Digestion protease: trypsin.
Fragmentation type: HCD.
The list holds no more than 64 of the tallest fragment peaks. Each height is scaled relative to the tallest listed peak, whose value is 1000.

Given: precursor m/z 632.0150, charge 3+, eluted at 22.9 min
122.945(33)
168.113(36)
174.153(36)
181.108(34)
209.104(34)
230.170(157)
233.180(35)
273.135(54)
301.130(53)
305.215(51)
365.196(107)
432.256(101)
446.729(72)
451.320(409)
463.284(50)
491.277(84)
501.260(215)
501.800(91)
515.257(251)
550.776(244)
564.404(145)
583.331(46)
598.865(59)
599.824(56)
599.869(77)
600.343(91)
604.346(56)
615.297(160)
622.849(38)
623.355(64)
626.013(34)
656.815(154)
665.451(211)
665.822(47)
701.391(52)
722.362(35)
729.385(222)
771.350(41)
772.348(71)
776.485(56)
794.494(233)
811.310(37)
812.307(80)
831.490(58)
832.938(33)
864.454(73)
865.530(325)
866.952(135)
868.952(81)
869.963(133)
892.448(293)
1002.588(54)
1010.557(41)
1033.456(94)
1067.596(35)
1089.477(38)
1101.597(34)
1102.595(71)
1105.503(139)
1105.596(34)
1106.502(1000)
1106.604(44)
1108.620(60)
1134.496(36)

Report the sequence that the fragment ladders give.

The neutral mass calculated from the precursor m/z 632.0150 and charge 3+ is 1893.023 Da.

y series, C-terminal end first, starting from the mass of water plus a proton (19.018):
y1 451.320: +432.302 = K(+304.21)
y2 564.404: +113.084 = L/I
y3 665.451: +101.047 = T
y4 794.494: +129.043 = E
y5 865.530: +71.036 = A
y6 1002.588: +137.058 = H
How far from the last y ion to MH+? 891.44 = a gap, not read here

In the b series, reading runs from the N-terminus and begins at a proton (1.007):
b2 463.284: +462.277 = a gap that fits A + S, or G + T, after taking off the terminal +304.21 (order open)
b3 600.343: +137.059 = H
b4 729.385: +129.042 = E
b5 892.448: +163.063 = Y

Putting the steps together: <gap 462.277>HEYHAETLK(tmtpro). This is not a full sequence. Read L as L or I.

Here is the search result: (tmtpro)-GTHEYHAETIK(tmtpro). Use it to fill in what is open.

462.277 Da is (tmtpro)-GT, whose residues add up to 462.276.
Whole peptide: calculated 1893.024 Da, measured 1893.023.

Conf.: very high
Assignments: int. HA-CO (181.11) | int. HA (209.10) | int. YH-CO (273.14) | int. YH (301.13) | tag ion (305.22) | b4^2 (365.20) | b5^2 (446.73) | y1 (451.32) | b2 (463.28) | y6^2 (501.80) | b6^2 (515.26) | b7^2 (550.78) | y2 (564.40) | y7^2 (583.33) | b3 (600.34) | b8^2 (615.30) | prec-H2O^3 (626.01) | b9-H2O^2 (656.82) | y3 (665.45) | b9^2 (665.82) | a4 (701.39) | b10^2 (722.36) | b4 (729.39) | y4-H2O (776.49) | y4 (794.49) | a5 (864.45) | y5 (865.53) | b5 (892.45) | y6 (1002.59)